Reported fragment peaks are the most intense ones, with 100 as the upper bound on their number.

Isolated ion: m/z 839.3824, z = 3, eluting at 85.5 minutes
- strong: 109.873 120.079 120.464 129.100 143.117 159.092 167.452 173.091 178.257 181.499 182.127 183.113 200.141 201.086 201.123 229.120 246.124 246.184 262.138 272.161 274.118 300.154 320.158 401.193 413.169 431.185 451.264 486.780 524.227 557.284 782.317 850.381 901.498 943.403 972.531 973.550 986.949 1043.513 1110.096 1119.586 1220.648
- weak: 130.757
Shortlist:
1. AEETISWLDSNTTASKEEFDDK [probable, 90%]
Modifications: none | Molecular formula: C107H162N26O44 | Share of listed intensity explained: 27% | Residues the ladder does not order: A1-E2, E3-I5, S6-W7, L8-K16, F19-D20, D21-K22
Fragment ions: 986.949 is y17²⁺, 201.086 is b2, 850.381 is y15²⁺, 413.169 is b4-H2O, 173.091 is a2, 262.138 is y2, 159.092 is immonium W, 524.227 is y4, 782.317 is y6, 129.100 is y1-H2O, 120.079 is immonium F

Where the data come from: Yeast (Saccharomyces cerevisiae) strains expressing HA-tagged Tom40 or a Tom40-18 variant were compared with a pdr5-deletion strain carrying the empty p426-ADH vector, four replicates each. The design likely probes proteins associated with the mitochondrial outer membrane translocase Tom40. Experimental condition: organism: Saccharomyces cerevisiae. The sample was digested using trypsin. Which fragmentation method? HCD.